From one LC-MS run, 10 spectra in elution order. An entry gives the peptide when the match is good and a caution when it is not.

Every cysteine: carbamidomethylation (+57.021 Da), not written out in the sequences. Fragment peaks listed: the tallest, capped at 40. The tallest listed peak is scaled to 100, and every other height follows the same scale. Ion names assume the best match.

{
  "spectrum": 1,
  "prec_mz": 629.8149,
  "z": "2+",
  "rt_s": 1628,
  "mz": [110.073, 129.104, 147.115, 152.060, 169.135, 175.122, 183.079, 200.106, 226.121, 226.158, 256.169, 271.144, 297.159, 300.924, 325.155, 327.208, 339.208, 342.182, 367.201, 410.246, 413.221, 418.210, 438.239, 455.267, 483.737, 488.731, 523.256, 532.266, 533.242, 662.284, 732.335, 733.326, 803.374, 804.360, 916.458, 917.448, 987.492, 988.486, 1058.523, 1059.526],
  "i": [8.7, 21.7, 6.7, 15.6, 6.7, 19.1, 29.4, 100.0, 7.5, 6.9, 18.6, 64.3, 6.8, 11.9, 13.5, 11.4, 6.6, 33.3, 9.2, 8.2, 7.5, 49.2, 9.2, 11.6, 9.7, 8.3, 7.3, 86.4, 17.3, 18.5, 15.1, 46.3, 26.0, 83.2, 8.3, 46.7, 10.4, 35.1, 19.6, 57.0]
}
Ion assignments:
- y1+, 175.122
- y3+, 418.210
- y4+, 533.242
- y5+, 662.284
- y6+, 733.326
- y7+, 804.360
- y8+, 917.448
- y9+, 988.486
- y10+, 1059.526
- b2+, 200.106
- b3+, 271.144
- b4+, 342.182
- b5+, 455.267
- b2-NH3+, 183.079
- b4-NH3+, 325.155
- b5-NH3+, 438.239
- AAL internal, 256.169
- AALA internal, 327.208
Sequence: AQAALAAEN(+0.98)NER
Confidence in the match: 0.95

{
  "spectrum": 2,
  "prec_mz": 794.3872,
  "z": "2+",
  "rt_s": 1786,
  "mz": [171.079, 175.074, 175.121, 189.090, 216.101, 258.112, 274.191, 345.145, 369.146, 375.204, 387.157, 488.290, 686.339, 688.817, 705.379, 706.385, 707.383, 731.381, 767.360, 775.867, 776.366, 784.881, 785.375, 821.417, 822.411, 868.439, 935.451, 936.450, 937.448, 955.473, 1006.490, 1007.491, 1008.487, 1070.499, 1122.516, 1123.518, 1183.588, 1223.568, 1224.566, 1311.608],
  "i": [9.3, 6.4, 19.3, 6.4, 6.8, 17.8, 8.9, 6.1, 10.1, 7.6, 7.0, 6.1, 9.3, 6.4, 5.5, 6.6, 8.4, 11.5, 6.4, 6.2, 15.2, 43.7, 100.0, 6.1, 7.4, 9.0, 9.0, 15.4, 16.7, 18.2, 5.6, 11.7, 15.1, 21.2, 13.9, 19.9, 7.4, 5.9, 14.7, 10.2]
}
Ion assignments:
- y1+, 175.121
- y3+, 375.204
- y4+, 488.290
- y6+, 731.381
- y7+, 868.439
- y8+, 955.473
- y9+, 1070.499
- y10+, 1183.588
- y12++, 686.339
- b2+, 216.101
- b4-NH3+, 387.157
- precursor-H2O++, 784.881
- precursor-NH3++, 785.375
- ST-H2O internal, 171.079
- SS internal, 175.074
- ST internal, 189.090
Sequence: QSSTLDSHNELAER selected as M+1
Confidence in the match: 0.99
Protein match: Large ribosomal subunit assembly factor BipA (typA, A0A2R8A0V0)

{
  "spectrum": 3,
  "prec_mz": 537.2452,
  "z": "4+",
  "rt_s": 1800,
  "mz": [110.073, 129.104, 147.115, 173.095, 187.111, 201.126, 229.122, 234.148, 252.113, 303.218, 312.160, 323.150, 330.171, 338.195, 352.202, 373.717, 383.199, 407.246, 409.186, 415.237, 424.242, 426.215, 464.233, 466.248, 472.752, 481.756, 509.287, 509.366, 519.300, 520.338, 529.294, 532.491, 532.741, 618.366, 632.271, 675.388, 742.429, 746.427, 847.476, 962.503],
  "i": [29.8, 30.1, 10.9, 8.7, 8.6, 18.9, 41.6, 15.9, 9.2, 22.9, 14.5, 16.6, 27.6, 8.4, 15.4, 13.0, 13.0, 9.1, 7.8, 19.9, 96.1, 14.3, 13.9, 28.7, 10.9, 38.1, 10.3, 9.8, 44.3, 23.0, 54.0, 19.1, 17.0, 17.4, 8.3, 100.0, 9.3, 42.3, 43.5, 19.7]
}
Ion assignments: no assignments
Sequence: unidentified

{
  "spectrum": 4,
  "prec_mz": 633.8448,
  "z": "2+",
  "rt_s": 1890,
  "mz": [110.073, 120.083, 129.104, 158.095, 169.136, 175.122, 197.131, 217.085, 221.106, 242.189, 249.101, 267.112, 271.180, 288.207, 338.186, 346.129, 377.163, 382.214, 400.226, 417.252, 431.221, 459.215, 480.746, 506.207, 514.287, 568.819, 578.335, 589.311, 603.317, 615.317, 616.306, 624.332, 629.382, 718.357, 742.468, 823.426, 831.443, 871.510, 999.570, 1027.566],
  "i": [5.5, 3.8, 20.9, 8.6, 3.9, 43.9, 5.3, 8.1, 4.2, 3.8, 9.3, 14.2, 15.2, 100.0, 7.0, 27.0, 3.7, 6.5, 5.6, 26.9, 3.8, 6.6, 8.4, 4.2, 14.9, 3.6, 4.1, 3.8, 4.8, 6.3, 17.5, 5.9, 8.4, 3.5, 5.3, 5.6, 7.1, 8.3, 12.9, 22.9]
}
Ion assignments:
- y1+, 175.122
- y6+, 629.382
- y7+, 742.468
- y8+, 871.510
- y9+, 999.570
- y10++, 568.819
- b2+, 267.112
- y1-NH3+, 158.095
- b2-H2O+, 249.101
- b3-H2O+, 377.163
- b4-H2O+, 506.207
- precursor-H2O++, 624.332
- imm H, 110.073
Sequence: EHQEIALQAAR selected as M+1
Confidence in the match: 0.99

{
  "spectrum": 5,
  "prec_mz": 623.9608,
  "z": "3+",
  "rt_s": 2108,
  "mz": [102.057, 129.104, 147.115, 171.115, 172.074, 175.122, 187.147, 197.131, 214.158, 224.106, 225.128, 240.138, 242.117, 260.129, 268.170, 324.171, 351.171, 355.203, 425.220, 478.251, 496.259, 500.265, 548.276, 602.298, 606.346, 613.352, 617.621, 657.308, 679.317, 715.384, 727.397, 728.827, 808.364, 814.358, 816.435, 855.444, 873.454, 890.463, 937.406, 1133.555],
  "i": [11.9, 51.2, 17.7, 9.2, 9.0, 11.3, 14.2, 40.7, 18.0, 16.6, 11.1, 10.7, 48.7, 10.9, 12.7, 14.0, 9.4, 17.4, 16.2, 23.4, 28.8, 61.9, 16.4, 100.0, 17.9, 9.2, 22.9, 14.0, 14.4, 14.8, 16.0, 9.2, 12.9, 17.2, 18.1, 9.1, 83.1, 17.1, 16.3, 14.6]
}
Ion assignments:
- y1+, 147.115
- y5+, 548.276
- y6+, 679.317
- y7+, 808.364
- y8+, 937.406
- y12++, 728.827
- y14++, 814.358
- y1-H2O+, 129.104
- b2-NH3+, 225.128
- b6-H2O+, 657.308
- a2+, 214.158
- precursor-H2O+++, 617.621
- imm E, 102.057
Sequence: QLGNFDEKEEMTNGEK selected as M+1
Confidence in the match: 0.90
Protein match: Multidrug ABC transporter ATP-binding protein (CKN69_03995, A0A7Z8D089)

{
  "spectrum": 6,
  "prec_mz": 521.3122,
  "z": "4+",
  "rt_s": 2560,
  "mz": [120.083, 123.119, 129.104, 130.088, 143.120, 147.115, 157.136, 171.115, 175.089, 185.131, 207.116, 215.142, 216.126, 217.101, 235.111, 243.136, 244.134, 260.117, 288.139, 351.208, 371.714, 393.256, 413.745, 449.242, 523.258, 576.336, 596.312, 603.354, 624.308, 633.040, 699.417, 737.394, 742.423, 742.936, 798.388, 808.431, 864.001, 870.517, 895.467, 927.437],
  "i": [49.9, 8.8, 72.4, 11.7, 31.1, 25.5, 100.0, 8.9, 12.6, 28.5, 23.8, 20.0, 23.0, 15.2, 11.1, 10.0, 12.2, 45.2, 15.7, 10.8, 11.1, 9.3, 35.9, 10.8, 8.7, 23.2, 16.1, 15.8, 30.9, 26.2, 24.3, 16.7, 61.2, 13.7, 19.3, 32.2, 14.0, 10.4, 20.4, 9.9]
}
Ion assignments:
- y1+, 147.115
- y7+, 742.423
- y7++, 371.714
- y8+, 870.517
- y14++, 742.936
- y16++, 864.001
- y16+++, 576.336
- y18+++, 633.040
- b2+, 185.131
- y1-H2O+, 129.104
- y1-NH3+, 130.088
- a2+, 157.136
- PANEAI internal, 596.312
Sequence: ALGLNKLN(+0.98)STVVKPANEAIK selected as M+1
Confidence in the match: 0.70
Alternative assignments: ALGLN(+0.98)KLNSTVVKPANEAIK selected as M+1 0.20
Protein match: Large ribosomal subunit protein uL30 (rpmD, A0A2R7ZU34)

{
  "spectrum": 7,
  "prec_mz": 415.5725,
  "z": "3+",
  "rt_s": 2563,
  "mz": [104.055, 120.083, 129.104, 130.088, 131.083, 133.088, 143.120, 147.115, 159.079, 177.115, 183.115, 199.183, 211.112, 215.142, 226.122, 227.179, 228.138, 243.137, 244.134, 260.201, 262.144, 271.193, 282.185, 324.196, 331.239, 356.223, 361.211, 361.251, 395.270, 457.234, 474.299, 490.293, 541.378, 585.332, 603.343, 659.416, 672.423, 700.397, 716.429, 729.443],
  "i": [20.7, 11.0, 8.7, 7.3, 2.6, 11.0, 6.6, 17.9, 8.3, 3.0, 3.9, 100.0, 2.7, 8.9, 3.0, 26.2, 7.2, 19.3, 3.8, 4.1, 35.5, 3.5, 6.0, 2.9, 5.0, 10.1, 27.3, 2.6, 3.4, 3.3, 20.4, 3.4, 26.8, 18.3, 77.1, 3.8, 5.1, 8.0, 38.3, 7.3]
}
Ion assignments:
- imm F, 120.083
Sequence: FGVHALTETIR selected as M+1
Confidence in the match: 0.50
Alternative assignments: DIREKLDDIK 0.05
The evidence is split between these peptides.

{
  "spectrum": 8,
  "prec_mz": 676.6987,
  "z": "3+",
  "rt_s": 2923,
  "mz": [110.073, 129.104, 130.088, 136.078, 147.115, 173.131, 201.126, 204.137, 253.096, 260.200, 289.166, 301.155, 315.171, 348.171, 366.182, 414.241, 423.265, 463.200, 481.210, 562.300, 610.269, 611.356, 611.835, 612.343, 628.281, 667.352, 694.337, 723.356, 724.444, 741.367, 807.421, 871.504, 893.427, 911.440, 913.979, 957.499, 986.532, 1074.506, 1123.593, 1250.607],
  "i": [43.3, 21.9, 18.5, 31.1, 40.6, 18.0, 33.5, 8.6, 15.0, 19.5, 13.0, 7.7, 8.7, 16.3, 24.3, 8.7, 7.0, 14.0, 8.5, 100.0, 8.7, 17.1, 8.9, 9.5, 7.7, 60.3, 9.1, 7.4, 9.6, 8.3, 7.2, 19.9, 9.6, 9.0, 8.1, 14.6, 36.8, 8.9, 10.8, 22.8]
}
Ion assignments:
- y1+, 147.115
- y2+, 204.137
- y11+, 1250.607
- y12++, 694.337
- y14++, 807.421
- y16++, 913.979
- y17++, 957.499
- b2+, 201.126
- b3+, 315.171
- b4+, 414.241
- y1-H2O+, 129.104
- y1-NH3+, 130.088
- a2+, 173.131
- SNV internal, 301.155
- imm H, 110.073
- imm Y, 136.078
Sequence: ISNVLIHPSDVYEQVEGK selected as M+1
Confidence in the match: 0.90
Protein match: Class I SAM-dependent methyltransferase (CKN69_03555, A0A2R7ZTS2)

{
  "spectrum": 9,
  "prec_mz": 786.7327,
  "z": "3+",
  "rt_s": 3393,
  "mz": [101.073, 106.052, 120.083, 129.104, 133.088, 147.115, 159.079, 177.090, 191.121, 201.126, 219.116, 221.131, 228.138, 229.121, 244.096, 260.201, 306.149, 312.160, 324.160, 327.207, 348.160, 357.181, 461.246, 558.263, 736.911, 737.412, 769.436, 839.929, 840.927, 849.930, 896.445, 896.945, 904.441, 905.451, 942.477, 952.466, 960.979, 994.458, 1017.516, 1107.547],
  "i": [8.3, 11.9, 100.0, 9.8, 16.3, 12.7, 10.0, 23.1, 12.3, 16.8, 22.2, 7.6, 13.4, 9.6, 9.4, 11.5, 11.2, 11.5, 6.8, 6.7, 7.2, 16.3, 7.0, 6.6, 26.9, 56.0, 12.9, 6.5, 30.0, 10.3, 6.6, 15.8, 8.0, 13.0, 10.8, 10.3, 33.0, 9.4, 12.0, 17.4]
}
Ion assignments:
- y1+, 106.052
- y2+, 177.090
- y3+, 324.160
- b2+, 228.138
- b3+, 357.181
- b8+, 994.458
- b9+, 1107.547
- b15++, 896.945
- b16++, 960.979
- b17++, 1017.516
- y2-H2O+, 159.079
- y3-H2O+, 306.149
- b16-NH3++, 952.466
- FA-CO internal, 191.121
- LD-CO internal, 201.126
- FA internal, 219.116
- LD internal, 229.121
- NE internal, 244.096
- imm Q, 101.073
- imm F, 120.083
Sequence: INEEEEHLLKEAELDQIFAS selected as M+1
Confidence in the match: 0.90
Protein match: UDP-N-acetylglucosamine 1-carboxyvinyltransferase (murA, A0AAW8R974)

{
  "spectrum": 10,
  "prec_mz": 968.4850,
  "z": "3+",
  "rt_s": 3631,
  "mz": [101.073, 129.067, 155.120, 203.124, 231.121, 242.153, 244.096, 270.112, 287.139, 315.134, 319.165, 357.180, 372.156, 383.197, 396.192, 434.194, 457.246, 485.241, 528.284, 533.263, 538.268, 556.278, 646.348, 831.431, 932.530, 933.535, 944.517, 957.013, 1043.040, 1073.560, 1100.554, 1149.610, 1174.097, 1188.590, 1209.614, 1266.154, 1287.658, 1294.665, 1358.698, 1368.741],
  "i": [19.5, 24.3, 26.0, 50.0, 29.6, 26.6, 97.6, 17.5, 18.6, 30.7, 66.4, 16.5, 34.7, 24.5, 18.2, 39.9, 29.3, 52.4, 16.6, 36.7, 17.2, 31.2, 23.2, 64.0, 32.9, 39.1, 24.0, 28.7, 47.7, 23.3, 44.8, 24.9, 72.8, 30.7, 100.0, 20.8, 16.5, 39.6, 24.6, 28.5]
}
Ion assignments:
- y3+, 319.165
- y4+, 434.194
- y5+, 533.263
- y6+, 646.348
- y8+, 831.431
- y9+, 944.517
- y10+, 1073.560
- y11+, 1188.590
- y12+, 1287.658
- y13+, 1358.698
- y18++, 957.013
- y20++, 1043.040
- y21++, 1100.554
- y22++, 1174.097
- y23++, 1209.614
- y24++, 1266.154
- y25++, 1294.665
- b2+, 129.067
- b3+, 244.096
- b4+, 315.134
- b5+, 372.156
- b6+, 485.241
- b7+, 556.278
- y10-H2O++, 528.284
- b7-H2O+, 538.268
- a2+, 101.073
- a4+, 287.139
- a6+, 457.246
- QI internal, 242.153
- DAGL internal, 357.180
Sequence: GADAGLAFDGDGDRIIAVDELGQIVDGDK selected as M+1
Confidence in the match: 0.99
Protein match: Phosphoglucosamine mutase (glmM, A0A2R7ZWE5)

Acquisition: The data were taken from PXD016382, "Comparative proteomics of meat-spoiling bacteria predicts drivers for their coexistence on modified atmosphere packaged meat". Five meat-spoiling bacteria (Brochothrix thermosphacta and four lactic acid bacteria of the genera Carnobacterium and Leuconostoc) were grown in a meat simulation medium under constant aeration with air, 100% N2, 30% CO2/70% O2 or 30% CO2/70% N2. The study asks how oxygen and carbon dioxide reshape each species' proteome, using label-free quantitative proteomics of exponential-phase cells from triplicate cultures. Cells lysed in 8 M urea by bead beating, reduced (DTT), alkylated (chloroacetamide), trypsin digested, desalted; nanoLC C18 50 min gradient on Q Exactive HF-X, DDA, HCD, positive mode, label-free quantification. Sample details: material: bacterial cells; medium: meat simulation medium; time: exponential growth phase. Digestion protease: trypsin. Acquired on Q Exactive HF-X with HCD.